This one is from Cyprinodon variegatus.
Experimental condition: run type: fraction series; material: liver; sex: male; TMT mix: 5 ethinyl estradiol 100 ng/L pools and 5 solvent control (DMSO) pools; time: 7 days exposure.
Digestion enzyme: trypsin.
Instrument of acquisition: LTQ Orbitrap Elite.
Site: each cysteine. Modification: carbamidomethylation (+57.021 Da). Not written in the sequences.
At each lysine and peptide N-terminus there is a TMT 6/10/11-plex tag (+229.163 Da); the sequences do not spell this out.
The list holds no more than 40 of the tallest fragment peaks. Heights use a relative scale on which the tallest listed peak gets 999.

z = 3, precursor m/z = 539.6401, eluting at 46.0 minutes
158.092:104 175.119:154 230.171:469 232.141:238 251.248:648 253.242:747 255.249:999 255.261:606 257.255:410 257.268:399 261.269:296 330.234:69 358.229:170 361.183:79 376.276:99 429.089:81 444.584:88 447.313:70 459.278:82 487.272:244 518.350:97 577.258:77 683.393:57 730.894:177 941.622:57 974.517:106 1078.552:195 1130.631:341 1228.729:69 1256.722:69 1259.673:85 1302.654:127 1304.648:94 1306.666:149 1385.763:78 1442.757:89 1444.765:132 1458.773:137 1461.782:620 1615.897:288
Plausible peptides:
1. QEPVKSEEGR [0.99]
Calculated monoisotopic mass: 1615.8935 Da
Precursor mass error: +3.1 ppm
Cleavages seen: 7 of 9
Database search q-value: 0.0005
Residues the ladder does not order: P3-V4, S6-E7
Fragment matches:
y1-NH3	158.092
y1	175.119
tag ion	230.171
y2	232.141
a1	330.234
b1	358.229
y3	361.183
a2	459.278
b2	487.272
y5	577.258
b4	683.393
y8	1130.631
a7	1228.729
b7	1256.722
y9	1259.673
b8	1385.763